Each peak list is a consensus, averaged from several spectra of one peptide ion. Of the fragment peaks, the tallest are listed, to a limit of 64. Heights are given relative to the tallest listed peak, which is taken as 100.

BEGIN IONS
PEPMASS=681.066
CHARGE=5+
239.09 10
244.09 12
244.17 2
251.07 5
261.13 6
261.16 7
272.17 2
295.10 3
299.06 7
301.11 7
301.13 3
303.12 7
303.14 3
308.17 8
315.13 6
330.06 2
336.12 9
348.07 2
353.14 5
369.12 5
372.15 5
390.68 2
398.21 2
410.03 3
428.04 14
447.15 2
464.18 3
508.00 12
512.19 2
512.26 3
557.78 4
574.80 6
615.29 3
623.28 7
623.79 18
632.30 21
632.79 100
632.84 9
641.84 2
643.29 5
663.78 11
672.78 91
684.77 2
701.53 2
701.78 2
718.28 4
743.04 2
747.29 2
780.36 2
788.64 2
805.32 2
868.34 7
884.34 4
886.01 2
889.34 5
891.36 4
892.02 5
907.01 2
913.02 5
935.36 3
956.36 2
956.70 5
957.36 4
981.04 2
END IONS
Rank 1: YGDQAM(ox)AGMDHSQMMGHMGHGNM(ox)NHMNHGGK - unlikely; alternatively YGDQAM(ox)AGMDHSQM(ox)MGHMGHGNMNHMNHGGK - unlikely; alternatively YGDQAM(ox)AGMDHSQMMGHM(ox)GHGNMNHMNHGGK - unlikely; alternatively YGDQAM(ox)AGMDHSQMM(ox)GHMGHGNMNHMNHGGK - unlikely
Too few site-determining ions to place the modification firmly.
Annotated peaks (best match):
mz,ion
261.16,y3
398.21,y4
512.26,y5
643.29,y6
780.36,y7
390.68,y7^2+
956.36,y26^3+
336.12,b3
464.18,b4
447.15,b4-NH3
956.70,y26^3+ isotope

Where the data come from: The material is from Escherichia coli. Fragmentation: HCD.